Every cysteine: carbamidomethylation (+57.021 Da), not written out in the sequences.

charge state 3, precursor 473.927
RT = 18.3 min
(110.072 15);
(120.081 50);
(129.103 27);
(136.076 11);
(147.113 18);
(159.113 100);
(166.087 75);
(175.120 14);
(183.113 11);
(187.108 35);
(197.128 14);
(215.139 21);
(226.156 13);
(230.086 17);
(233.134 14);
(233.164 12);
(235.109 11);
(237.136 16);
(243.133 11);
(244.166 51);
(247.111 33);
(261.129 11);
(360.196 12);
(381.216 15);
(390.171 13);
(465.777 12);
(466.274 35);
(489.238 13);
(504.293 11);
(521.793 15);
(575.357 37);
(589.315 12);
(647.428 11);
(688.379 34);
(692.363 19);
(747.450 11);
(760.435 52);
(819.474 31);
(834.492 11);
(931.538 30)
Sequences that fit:
  VM(ox)IEPSGPIHVPK: high, 99%
PTMs: oxidation on M2
Molecular formula: C64H106N16O18S
Calculated monoisotopic mass: 1418.7592 Da
Bond coverage: 7 of 12
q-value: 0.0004
From protein: Nephronectin (NPNT, Q6UXI9)
Observed mass: 1418.759 Da
Fragment annotation:
244.166 y2
466.274 y9 2+
247.111 b2
931.538 y9
129.103 y1-H2O
147.113 y1
110.072 imm. H
521.793 y10-H2O 2+
226.156 y2-H2O
390.171 internal M(ox)IE
489.238 b4
360.196 b3
589.315 internal PSGPIH
834.492 y8
183.113 b2-CH4SO
747.450 y7

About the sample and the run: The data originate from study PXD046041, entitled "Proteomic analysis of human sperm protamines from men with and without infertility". The sample material stems from Homo sapiens. Recorded for this sample: material: sperm; extract: acid-extracted protamines, gel bands of protamine 1 and 2. Peptides were produced with trypsin as the protease. Instrument for these spectra: Orbitrap Fusion Lumos.